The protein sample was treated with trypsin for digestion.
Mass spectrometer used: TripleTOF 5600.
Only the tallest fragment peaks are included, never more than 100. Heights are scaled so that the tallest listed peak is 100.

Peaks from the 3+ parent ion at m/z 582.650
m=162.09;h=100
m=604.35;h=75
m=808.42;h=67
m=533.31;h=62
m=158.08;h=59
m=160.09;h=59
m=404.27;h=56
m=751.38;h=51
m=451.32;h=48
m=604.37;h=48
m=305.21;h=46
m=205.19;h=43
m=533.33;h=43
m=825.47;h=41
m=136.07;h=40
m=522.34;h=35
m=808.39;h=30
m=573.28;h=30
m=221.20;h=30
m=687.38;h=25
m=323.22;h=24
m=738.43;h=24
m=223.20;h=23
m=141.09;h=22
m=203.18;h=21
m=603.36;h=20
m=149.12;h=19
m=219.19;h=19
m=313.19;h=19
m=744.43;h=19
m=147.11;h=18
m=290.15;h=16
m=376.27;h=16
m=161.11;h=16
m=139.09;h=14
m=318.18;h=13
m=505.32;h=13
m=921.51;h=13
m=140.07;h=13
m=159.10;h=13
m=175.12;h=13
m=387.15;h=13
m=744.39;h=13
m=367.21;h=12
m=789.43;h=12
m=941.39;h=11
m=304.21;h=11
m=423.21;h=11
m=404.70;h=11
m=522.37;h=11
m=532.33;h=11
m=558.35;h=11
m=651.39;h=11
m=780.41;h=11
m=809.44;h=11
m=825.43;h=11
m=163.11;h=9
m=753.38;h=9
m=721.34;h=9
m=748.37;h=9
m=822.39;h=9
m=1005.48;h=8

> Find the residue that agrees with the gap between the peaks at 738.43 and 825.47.
The step is 87.04; serine (S) has residue mass 87.03 and matches it.

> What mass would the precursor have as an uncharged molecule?
Neutral mass = 3 × (m/z − 1.00728) = 1744.928 Da.

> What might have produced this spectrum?
(+304.21)-VEAM(+15.99)GLSSEAK(+304.21)
Conf.: near certain
Other candidates: n/a

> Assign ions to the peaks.
y1 451.32, b2 533.33, b3 604.37, y3 651.39, y4 738.43, b5-CH4SO 744.43, b4 751.38, b5 808.42, y5 825.47, b6 921.51

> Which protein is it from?
Titin (TTN, A0ABI8A553), residues 14143 to 14153.

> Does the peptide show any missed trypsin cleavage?
None were missed.

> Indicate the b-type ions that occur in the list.
b2, b3, b4, b5 and b6.